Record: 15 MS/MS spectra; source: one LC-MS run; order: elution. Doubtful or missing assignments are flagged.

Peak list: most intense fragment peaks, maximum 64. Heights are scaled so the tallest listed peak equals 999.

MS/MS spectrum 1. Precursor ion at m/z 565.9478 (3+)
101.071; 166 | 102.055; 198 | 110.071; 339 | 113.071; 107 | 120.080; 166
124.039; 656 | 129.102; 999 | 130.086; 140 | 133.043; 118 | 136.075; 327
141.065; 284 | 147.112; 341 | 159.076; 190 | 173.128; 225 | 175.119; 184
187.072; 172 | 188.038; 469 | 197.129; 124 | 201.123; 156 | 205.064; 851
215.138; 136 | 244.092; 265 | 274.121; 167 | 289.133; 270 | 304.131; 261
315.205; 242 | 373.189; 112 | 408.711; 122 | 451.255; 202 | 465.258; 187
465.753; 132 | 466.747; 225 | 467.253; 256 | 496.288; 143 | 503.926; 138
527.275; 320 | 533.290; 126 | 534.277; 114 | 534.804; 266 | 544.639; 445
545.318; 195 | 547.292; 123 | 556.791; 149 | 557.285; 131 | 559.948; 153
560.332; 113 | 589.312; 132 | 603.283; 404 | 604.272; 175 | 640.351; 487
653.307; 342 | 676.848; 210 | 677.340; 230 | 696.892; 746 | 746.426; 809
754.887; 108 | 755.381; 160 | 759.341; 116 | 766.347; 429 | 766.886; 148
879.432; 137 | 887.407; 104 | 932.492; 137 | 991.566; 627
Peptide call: DAGVHKAHLYGADNAR picked at isotope +1, fairly high
Theoretical neutral mass: 1693.8285 Da; Cleavages seen: 8 of 15
Explained peaks: 110.071 H immonium, 136.075 Y immonium, 159.076 a2+, 175.119 y1+, 187.072 b2+, 244.092 b3+, 408.711 b8++, 465.258 b9++, 527.275 y15+++, 559.948 prec-NH3+++, 603.283 y6+, 676.848 y12++, 754.887 y14++, 766.347 y7+, 879.432 y8+

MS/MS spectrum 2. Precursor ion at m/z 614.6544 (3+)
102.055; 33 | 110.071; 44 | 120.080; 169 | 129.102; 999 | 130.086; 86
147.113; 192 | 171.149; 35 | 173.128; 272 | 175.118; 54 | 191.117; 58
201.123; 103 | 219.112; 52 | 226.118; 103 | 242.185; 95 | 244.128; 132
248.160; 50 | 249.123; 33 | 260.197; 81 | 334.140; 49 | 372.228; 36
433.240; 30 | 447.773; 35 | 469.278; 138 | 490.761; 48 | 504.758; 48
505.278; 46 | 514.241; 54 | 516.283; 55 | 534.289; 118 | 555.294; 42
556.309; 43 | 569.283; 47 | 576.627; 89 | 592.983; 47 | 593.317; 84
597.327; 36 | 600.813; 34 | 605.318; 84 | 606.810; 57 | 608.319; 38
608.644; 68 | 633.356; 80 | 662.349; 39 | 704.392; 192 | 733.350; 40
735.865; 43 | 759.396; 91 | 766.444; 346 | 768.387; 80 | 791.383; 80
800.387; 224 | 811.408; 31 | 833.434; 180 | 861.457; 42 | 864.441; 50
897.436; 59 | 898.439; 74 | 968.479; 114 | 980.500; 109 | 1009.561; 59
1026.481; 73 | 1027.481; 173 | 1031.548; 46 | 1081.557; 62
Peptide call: LKEM[Oxidation]TNKFEAVTNATK picked at isotope +1, high
Theoretical neutral mass: 1839.9400 Da; Cleavages seen: 13 of 15
Explained peaks: 102.055 E immonium, 120.080 F immonium, 129.102 y1-H2O+, 130.086 y1-NH3+, 147.113 y1+, 242.185 b2+, 248.160 y2+, 433.240 y4+, 504.758 b8++, 534.289 y5+, 569.283 b9++, 576.627 y15+++, 592.983 prec-CH4SO+++, 593.317 prec-CH4SO+++ isotope, 608.319 prec-H2O+++, 608.644 prec-NH3+++, 633.356 y6+, 662.349 y12++, 704.392 y7+, 733.350 b6+, 735.865 y13++, 768.387 y14-CH4SO++, 791.383 y14-H2O++, 800.387 y14++, 833.434 y8+, 861.457 b7+, 864.441 y15++, 980.500 y9+

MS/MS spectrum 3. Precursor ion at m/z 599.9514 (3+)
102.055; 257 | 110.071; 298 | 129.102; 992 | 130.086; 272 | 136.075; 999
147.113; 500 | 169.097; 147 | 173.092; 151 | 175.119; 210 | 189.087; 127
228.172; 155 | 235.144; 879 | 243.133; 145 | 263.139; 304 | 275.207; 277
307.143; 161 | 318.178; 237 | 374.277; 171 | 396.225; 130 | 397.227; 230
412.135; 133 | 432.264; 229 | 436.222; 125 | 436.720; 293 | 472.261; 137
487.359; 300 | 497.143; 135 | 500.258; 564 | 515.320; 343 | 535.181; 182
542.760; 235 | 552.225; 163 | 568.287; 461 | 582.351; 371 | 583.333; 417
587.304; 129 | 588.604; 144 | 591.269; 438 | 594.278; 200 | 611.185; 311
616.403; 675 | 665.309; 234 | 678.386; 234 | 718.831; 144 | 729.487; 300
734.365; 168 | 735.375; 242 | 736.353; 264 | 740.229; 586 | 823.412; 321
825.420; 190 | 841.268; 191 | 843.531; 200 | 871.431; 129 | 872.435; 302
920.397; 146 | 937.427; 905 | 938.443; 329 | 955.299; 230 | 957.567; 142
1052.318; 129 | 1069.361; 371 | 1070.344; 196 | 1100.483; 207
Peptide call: C[Pyro-carbamidomethyl]THDNETNNLEIVKK, medium
Explained peaks: 102.055 E immonium, 110.071 H immonium, 129.102 y1-H2O+, 130.086 y1-NH3+, 147.113 y1+, 275.207 y2+, 374.277 y3+, 412.135 b7-H2O++, 487.359 y4+, 497.143 b4+, 535.181 b9++, 594.278 prec-NH3+++, 611.185 b5+, 616.403 y5+, 729.487 y6+, 740.229 b6+, 841.268 b7+, 843.531 y7+, 957.567 y8+, 1069.361 b9+

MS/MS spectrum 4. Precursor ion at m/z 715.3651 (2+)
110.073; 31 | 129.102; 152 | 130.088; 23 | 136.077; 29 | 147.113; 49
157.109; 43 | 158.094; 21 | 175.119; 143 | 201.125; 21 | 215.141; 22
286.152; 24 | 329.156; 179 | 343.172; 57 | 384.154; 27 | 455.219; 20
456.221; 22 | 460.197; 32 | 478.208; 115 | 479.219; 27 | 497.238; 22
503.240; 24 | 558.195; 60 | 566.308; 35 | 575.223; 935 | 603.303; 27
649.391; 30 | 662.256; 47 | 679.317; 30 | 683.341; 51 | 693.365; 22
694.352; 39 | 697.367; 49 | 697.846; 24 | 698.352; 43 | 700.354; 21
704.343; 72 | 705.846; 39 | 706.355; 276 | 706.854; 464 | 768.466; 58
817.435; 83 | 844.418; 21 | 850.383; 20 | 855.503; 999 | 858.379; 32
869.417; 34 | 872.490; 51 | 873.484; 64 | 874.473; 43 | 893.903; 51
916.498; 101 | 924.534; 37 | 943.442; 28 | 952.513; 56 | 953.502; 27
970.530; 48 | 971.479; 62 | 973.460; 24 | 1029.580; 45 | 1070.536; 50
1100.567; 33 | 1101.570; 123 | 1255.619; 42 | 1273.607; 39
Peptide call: RGDMN[Deamidated]SPVLVGGAR, high
Theoretical neutral mass: 1428.7143 Da; Precursor mass error: +0.9 ppm; Cleavages seen: 7 of 13
Explained peaks: 157.109 y1-H2O+, 158.094 y1-NH3+, 175.119 y1+, 286.152 y3-NH3+, 329.156 b3+, 343.172 y4-NH3+, 460.197 b4+, 558.195 b5-NH3+, 575.223 b5+, 662.256 b6+, 706.355 prec-H2O++, 706.854 prec-NH3++, 768.466 y8+, 855.503 y9+, 858.379 b8+, 952.513 y10-H2O+, 953.502 y10-NH3+, 970.530 y10+, 1070.536 b10+, 1101.570 y11+, 1255.619 b13+

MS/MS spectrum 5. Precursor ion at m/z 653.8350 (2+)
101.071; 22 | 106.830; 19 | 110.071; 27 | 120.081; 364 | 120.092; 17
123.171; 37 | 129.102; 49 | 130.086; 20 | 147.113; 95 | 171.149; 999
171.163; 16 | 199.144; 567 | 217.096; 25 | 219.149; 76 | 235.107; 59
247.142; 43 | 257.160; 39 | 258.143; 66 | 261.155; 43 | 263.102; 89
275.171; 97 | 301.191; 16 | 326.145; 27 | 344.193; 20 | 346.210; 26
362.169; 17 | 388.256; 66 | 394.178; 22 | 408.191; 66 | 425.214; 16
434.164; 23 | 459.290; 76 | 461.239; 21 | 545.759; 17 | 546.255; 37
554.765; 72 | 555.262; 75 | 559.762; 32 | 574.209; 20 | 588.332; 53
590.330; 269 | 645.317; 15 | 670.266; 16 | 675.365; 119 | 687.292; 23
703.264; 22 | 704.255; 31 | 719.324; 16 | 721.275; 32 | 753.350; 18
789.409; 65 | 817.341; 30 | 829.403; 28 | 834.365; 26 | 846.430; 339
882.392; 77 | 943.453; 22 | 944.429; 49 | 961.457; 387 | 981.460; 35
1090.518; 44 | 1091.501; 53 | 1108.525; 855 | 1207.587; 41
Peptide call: VVFN[Deamidated]GNSEAIQK, high
Theoretical neutral mass: 1305.6565 Da; Precursor mass error: -0.8 ppm; Cleavages seen: 11 of 11
Explained peaks: 101.071 Q immonium, 120.081 F immonium, 129.102 y1-H2O+, 130.086 y1-NH3+, 147.113 y1+, 171.149 a2+, 199.144 b2+, 219.149 int. VF-CO, 235.107 int. FN[Deamidated]-CO, 247.142 int. VF, 257.160 y2-H2O+, 258.143 y2-NH3+, 263.102 int. FN[Deamidated], 275.171 y2+, 346.210 b3+, 362.169 int. VFN[Deamidated], 388.256 y3+, 434.164 int. FN[Deamidated]GN, 459.290 y4+, 461.239 b4+, 545.759 y10-H2O++, 546.255 y10-NH3++, 554.765 y10++, 555.262 y10++ isotope, 588.332 y5+, 645.317 prec-NH3++, 675.365 y6+, 789.409 y7+, 829.403 y8-NH3+, 846.430 y8+, 943.453 y9-H2O+, 944.429 y9-NH3+, 961.457 y9+, 1090.518 y10-H2O+, 1091.501 y10-NH3+, 1108.525 y10+, 1207.587 y11+

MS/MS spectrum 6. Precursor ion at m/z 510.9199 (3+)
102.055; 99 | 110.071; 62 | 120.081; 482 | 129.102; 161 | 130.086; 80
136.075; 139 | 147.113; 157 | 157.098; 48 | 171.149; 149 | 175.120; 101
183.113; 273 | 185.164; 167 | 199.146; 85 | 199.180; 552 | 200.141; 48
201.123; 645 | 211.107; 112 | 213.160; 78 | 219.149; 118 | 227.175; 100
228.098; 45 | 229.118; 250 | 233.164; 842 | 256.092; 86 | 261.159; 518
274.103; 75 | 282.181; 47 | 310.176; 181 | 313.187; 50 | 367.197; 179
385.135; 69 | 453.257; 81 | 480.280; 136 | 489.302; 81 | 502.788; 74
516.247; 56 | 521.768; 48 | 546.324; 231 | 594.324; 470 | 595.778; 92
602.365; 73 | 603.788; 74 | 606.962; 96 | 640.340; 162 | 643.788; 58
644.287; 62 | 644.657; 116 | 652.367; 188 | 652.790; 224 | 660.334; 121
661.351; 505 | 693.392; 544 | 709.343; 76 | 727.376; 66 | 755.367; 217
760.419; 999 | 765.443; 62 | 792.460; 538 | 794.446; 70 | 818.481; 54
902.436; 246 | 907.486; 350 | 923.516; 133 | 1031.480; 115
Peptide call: LIDGTEFDSSYKR, fairly high
Theoretical neutral mass: 1529.7362 Da; Precursor mass error: +1.1 ppm; Cleavages seen: 6 of 12; Cleavage: one end was not made by the enzyme
Explained peaks: 102.055 E immonium, 120.081 F immonium, 136.075 Y immonium, 175.120 y1+, 199.180 a2+, 227.175 b2+, 256.092 int. DGT-H2O, 274.103 int. DGT, 516.247 y8++, 640.340 y5+, 643.788 y11-H2O++, 644.287 y11-H2O++ isotope, 652.790 y11++, 755.367 y6+, 902.436 y7+, 1031.480 y8+

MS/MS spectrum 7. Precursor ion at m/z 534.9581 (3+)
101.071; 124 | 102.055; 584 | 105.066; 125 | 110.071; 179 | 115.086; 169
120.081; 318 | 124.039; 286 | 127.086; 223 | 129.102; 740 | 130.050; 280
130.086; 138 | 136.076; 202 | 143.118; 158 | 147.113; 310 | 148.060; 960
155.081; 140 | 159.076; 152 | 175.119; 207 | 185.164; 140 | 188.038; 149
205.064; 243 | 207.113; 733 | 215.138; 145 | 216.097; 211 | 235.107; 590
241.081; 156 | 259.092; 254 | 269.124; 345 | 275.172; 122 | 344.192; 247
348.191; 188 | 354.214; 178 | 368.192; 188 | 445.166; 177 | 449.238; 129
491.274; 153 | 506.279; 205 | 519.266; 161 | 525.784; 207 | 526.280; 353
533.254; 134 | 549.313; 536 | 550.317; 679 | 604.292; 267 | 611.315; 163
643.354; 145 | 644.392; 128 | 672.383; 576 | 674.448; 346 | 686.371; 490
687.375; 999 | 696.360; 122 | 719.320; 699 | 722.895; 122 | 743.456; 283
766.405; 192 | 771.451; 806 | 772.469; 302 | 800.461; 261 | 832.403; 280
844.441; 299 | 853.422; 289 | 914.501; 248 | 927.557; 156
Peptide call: ASIRPFVLDAEEQK, fairly high
Theoretical neutral mass: 1601.8413 Da; Precursor mass error: +6.9 ppm; Cleavages seen: 9 of 13; Cleavage: one end was not made by the enzyme
Explained peaks: 101.071 Q immonium, 102.055 E immonium, 120.081 F immonium, 129.102 y1-H2O+, 130.086 y1-NH3+, 147.113 y1+, 159.076 b2+, 275.172 y2+, 491.274 b9-H2O++, 533.254 y4+, 604.292 y5+, 644.392 a6+, 672.383 b6+, 719.320 y6+, 722.895 y12++, 743.456 a7+, 766.405 y13++, 771.451 b7+, 832.403 y7+

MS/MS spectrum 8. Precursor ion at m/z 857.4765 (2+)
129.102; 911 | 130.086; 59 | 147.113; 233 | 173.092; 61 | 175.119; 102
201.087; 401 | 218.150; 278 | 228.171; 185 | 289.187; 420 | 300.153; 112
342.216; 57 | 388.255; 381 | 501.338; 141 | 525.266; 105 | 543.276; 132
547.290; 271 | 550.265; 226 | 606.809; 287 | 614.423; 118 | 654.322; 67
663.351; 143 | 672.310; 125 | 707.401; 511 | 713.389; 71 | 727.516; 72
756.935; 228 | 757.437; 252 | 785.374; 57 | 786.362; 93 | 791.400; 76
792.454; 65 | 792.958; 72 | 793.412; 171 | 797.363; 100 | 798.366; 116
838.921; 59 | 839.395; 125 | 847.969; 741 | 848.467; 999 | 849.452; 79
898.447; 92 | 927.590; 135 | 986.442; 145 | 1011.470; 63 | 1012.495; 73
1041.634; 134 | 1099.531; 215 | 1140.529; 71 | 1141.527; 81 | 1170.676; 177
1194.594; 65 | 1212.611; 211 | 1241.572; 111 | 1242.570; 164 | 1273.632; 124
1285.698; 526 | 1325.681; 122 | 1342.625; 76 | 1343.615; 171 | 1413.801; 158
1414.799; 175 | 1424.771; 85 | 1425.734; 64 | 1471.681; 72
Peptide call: EAVKDENAEILIVAAK picked at isotope +1, high
Theoretical neutral mass: 1711.9356 Da; Cleavages seen: 14 of 15
Explained peaks: 129.102 y1-H2O+, 130.086 y1-NH3+, 147.113 y1+, 173.092 a2+, 201.087 b2+, 218.150 y2+, 228.171 int. VK, 289.187 y3+, 300.153 b3+, 388.255 y4+, 501.338 y5+, 525.266 b5-H2O+, 543.276 b5+, 550.265 b10++, 606.809 b11++, 614.423 y6+, 663.351 b12++, 707.401 y13++, 756.935 y14++, 757.437 y14++ isotope, 786.362 b7+, 792.454 y15++, 792.958 y15++ isotope, 839.395 b8-H2O+, 847.969 prec-H2O++, 848.467 prec-NH3++, 927.590 y9+, 986.442 b9+, 1041.634 y10+, 1099.531 b10+, 1170.676 y11+, 1194.594 b11-H2O+, 1212.611 b11+, 1285.698 y12+, 1413.801 y13+, 1414.799 y13+ isotope, 1424.771 b13+

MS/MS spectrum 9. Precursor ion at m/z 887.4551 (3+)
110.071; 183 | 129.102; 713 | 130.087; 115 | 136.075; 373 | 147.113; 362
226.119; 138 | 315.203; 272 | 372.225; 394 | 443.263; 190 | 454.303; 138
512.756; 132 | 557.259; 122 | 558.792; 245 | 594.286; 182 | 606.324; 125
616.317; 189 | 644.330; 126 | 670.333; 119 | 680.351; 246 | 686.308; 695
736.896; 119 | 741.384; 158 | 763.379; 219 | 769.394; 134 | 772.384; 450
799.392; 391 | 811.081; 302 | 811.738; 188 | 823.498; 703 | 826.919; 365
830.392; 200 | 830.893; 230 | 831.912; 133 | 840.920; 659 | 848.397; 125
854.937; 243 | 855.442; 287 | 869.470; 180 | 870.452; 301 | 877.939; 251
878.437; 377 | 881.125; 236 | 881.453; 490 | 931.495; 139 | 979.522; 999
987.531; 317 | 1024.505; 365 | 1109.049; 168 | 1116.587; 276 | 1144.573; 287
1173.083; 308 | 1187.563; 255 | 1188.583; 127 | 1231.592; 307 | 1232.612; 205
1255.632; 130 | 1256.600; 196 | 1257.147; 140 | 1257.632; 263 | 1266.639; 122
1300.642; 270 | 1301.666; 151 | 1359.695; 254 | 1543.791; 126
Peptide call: LDRGEDLPQYIKDHPIYYAGPAK picked at isotope +1, high
Theoretical neutral mass: 2658.3442 Da; Cleavages seen: 15 of 22
Explained peaks: 110.071 H immonium, 129.102 y1-H2O+, 130.087 y1-NH3+, 136.075 Y immonium, 147.113 y1+, 226.119 int. PQ, 315.203 y3+, 372.225 y4+, 443.263 y5+, 512.756 b9++, 558.792 y10++, 594.286 b10++, 606.324 y6+, 616.317 y11++, 680.351 y12++, 686.308 b6+, 736.896 y13++, 763.379 b13-H2O++, 769.394 y7+, 772.384 b13++, 799.392 b7+, 811.081 y21+++, 831.912 b14-H2O++, 840.920 b14++, 878.437 b8-H2O+, 881.125 prec-H2O+++, 881.453 prec-NH3+++, 979.522 y9+, 987.531 y17++, 1024.505 b9+, 1109.049 b18++, 1116.587 y10+, 1144.573 b19++, 1173.083 b20++, 1187.563 b10+, 1231.592 y11+, 1257.147 b22++, 1300.642 b11+, 1359.695 y12+, 1543.791 b13+

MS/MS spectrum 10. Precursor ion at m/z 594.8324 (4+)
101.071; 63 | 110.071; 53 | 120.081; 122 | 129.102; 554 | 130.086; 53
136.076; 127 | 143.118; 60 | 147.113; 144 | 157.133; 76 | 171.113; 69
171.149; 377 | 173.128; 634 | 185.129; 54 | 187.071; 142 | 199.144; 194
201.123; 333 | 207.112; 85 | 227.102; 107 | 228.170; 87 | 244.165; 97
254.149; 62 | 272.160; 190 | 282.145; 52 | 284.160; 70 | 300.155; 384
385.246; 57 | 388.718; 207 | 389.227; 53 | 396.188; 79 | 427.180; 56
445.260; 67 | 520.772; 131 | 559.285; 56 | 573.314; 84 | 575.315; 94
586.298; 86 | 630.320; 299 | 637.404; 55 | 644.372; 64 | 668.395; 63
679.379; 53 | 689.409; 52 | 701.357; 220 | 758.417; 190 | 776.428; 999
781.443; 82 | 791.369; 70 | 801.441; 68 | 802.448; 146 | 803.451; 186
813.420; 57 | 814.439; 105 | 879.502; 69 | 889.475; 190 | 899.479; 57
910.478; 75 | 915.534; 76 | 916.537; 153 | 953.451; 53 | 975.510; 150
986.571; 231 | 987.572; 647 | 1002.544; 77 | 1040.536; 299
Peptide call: VVVKPNIGWDKVPELAGNTNPK picked at isotope +1, fairly high
Theoretical neutral mass: 2374.3009 Da; Cleavages seen: 10 of 21
Explained peaks: 129.102 y1-H2O+, 130.086 y1-NH3+, 147.113 y1+, 171.149 a2+, 199.144 b2+, 244.165 y2+, 520.772 y10++, 630.320 y6+, 637.404 b6+, 668.395 b12++, 701.357 y7+, 781.443 b14++, 813.420 y15++, 814.439 y8+, 975.510 y18++, 1040.536 y10+

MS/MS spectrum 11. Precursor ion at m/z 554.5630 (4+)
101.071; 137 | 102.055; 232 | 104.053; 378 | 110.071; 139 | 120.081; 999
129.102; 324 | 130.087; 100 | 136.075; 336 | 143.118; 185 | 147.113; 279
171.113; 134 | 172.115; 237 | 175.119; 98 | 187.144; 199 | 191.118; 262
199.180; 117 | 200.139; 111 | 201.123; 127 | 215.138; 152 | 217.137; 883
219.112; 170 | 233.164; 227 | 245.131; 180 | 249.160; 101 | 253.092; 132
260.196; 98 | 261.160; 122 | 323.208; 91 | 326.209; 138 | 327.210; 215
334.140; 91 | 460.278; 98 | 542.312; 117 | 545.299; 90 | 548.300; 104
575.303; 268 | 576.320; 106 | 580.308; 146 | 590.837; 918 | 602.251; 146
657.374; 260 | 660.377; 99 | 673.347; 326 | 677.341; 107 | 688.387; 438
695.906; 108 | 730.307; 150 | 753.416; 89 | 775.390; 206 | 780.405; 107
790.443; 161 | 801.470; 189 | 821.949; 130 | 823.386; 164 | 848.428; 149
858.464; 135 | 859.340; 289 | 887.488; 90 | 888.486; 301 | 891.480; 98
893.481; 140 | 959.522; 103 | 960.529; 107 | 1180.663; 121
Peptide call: MILTIHDPIPPKGQGIENIK picked at isotope +1, fairly high
Theoretical neutral mass: 2213.2242 Da; Cleavages seen: 9 of 19
Explained peaks: 101.071 Q immonium, 102.055 E immonium, 104.053 M immonium, 110.071 H immonium, 129.102 y1-H2O+, 130.087 y1-NH3+, 147.113 y1+, 217.137 a2+, 245.131 b2+, 260.196 y2+, 323.208 int. PPK, 542.312 y10++, 548.300 y15+++, 590.837 y11++, 657.374 y18+++, 695.906 y13++, 753.416 y14++, 821.949 y15++, 858.464 y8+, 1180.663 y11+

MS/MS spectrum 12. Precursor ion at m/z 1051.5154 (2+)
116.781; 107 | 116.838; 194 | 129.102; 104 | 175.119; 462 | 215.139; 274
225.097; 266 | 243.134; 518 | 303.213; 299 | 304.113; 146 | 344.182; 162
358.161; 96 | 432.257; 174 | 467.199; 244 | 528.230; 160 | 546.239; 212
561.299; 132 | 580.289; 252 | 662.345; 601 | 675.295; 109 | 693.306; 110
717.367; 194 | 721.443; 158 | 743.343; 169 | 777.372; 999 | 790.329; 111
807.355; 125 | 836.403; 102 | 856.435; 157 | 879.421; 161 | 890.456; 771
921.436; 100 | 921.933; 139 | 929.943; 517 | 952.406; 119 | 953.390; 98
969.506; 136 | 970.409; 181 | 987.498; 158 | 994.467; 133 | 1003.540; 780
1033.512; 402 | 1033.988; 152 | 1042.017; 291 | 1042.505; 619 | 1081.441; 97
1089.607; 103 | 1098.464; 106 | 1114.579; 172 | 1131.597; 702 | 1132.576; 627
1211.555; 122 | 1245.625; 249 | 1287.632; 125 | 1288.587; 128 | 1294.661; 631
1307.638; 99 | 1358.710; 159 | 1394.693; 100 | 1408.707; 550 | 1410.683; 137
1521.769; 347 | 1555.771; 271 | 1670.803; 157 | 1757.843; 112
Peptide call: LETSDFNYQLIDTEEKR picked at isotope +1, high
Theoretical neutral mass: 2100.0011 Da; Cleavages seen: 16 of 16
Explained peaks: 175.119 y1+, 215.139 a2+, 243.134 b2+, 303.213 y2+, 304.113 int. TSD, 344.182 b3+, 432.257 y3+, 528.230 b5-H2O+, 546.239 b5+, 561.299 y4+, 662.345 y5+, 675.295 b6-H2O+, 693.306 b6+, 777.372 y6+, 790.329 b7-NH3+, 807.355 b7+, 879.421 y14++, 890.456 y7+, 921.436 y15-NH3++, 921.933 y15-NH3++ isotope, 929.943 y15++, 952.406 b8-H2O+, 953.390 b8-NH3+, 970.409 b8+, 994.467 y16++, 1003.540 y8+, 1081.441 b9-NH3+, 1098.464 b9+, 1114.579 y9-NH3+, 1131.597 y9+, 1211.555 b10+, 1294.661 y10+, 1408.707 y11+, 1555.771 y12+, 1670.803 y13+, 1757.843 y14+

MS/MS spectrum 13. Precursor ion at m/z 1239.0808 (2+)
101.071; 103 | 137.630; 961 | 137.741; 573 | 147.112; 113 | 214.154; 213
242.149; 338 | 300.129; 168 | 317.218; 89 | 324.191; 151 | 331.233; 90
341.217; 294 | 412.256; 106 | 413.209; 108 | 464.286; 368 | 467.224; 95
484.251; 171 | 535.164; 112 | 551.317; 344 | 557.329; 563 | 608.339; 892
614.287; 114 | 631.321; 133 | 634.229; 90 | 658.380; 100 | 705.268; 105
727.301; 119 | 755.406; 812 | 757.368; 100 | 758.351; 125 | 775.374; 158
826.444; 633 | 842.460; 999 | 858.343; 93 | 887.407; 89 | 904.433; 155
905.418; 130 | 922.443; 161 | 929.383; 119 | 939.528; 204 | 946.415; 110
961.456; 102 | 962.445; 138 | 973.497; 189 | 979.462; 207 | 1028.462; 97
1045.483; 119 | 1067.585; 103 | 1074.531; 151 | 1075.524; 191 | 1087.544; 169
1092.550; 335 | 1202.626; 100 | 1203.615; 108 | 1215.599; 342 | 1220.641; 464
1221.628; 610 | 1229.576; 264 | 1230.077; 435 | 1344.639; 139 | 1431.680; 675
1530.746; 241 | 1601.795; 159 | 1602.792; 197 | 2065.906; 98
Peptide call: QLVAN[Deamidated]GC[Carbamidomethyl]MAVSEGANMPSTPEAIK picked at isotope +1, fairly high
Theoretical neutral mass: 2475.1444 Da; Cleavages seen: 15 of 23
Explained peaks: 101.071 a1+, 147.112 y1+, 214.154 a2+, 242.149 b2+, 324.191 b3-NH3+, 331.233 y3+, 341.217 b3+, 412.256 b4+, 557.329 y5+, 658.380 y6+, 727.301 b7-NH3+, 757.368 y15-NH3++, 842.460 y8+, 858.343 b8-NH3+, 929.383 b9-NH3+, 946.415 b9+, 973.497 y9+, 1028.462 b10-NH3+, 1045.483 b10+, 1087.544 y10+, 1215.599 y12+, 1229.576 prec-H2O++, 1230.077 prec-NH3++, 1344.639 y13+, 1431.680 y14+, 1530.746 y15+, 1601.795 y16+, 1602.792 y16+ isotope

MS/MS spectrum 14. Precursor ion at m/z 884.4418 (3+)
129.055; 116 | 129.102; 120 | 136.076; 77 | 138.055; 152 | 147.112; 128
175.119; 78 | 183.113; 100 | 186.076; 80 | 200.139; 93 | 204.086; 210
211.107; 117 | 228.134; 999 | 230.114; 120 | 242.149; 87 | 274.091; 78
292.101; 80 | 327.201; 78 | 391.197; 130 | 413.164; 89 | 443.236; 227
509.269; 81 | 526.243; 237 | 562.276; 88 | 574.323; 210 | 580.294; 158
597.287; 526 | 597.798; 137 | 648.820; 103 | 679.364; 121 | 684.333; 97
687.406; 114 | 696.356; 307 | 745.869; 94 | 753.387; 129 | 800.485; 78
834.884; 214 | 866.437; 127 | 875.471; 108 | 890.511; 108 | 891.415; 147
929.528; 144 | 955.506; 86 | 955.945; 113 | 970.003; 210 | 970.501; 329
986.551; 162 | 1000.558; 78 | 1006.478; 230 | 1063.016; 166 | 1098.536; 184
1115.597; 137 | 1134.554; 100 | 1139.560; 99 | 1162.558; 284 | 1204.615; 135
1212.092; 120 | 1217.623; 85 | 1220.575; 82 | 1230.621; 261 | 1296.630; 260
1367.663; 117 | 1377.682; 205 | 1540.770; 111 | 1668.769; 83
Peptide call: INVGAALTELGEDAPEDYIVHGPNR picked at isotope +1, high
Theoretical neutral mass: 2649.3035 Da; Cleavages seen: 15 of 24
Explained peaks: 136.076 Y immonium, 175.119 y1+, 200.139 a2+, 211.107 b2-NH3+, 228.134 b2+, 327.201 b3+, 413.164 int. EDAP, 443.236 y4+, 509.269 b6-NH3+, 580.294 y5+, 648.820 y11++, 679.364 y6+, 684.333 y12++, 834.884 y15++, 891.415 y16++, 955.506 y8+, 955.945 y17++, 1006.478 y18++, 1063.016 y19++, 1098.536 y20++, 1162.558 y22++, 1212.092 y23++, 1296.630 y11+, 1367.663 y12+, 1668.769 y15+

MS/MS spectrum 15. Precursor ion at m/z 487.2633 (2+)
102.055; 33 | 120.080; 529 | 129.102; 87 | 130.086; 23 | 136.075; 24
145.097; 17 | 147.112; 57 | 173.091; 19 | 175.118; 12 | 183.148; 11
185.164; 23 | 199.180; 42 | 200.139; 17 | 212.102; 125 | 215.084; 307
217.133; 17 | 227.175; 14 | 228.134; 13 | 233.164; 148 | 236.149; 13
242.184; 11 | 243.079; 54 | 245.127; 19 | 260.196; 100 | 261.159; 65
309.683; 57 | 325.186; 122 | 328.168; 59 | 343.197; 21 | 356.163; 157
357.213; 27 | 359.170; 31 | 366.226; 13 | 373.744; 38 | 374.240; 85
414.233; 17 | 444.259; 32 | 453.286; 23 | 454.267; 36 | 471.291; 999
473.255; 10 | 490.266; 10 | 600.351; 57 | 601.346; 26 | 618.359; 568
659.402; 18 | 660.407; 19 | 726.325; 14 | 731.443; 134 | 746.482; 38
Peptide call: C[Pyro-carbamidomethyl]VIFPNLK, medium
Explained peaks: 120.080 F immonium, 129.102 y1-H2O+, 130.086 y1-NH3+, 147.112 y1+, 200.139 int. NL-CO, 212.102 int. PN, 215.084 a2+, 217.133 int. FP-CO, 228.134 int. NL, 233.164 int. IF-CO, 236.149 y4++, 242.184 y2-H2O+, 243.079 b2+, 245.127 int. FP, 260.196 y2+, 261.159 int. IF, 309.683 y5++, 325.186 int. PNL, 328.168 a3+, 356.163 b3+, 357.213 y3-NH3+, 359.170 int. FPN, 366.226 y6++, 374.240 y3+, 454.267 y4-NH3+, 471.291 y4+, 618.359 y5+, 731.443 y6+

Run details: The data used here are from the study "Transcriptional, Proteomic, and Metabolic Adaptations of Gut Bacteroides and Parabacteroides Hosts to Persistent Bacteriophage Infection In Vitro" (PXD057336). Enzyme: trypsin. MS/MS on Orbitrap Exploris 480, fragmentation by HCD.